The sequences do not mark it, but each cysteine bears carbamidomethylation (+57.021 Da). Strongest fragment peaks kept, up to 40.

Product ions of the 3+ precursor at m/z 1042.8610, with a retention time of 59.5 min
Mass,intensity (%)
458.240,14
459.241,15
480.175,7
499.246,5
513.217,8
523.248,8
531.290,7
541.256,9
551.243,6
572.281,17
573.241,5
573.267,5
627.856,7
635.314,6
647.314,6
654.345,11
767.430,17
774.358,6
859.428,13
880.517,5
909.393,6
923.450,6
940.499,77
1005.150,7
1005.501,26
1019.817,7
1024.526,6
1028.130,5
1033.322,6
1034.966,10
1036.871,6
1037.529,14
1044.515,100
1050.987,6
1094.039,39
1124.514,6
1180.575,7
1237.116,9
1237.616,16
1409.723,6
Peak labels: 940.499 y7 | 1409.723 y12 | 1180.575 y20++ | 1237.116 y21++ +I | 541.256 b5 | 654.345 b6 +I | 767.430 b7 +I | 880.517 b8 +L | 859.428 b15++ | 1094.039 b20++ | 572.281 y4-H2O | 573.267 y4-NH3 | 1037.529 y8-H2O | 523.248 b5-H2O | 1237.616 y21++ isotope
Best hit: IPENSIILFHACAHNPTGVDPRPEQWK (low, 60%)

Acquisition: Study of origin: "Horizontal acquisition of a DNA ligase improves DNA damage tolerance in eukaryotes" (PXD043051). Origin (species): Adineta vaga. Experimental condition: material: whole animal soluble protein extract. Proteins were digested with trypsin. Instrument of acquisition: timsTOF Pro.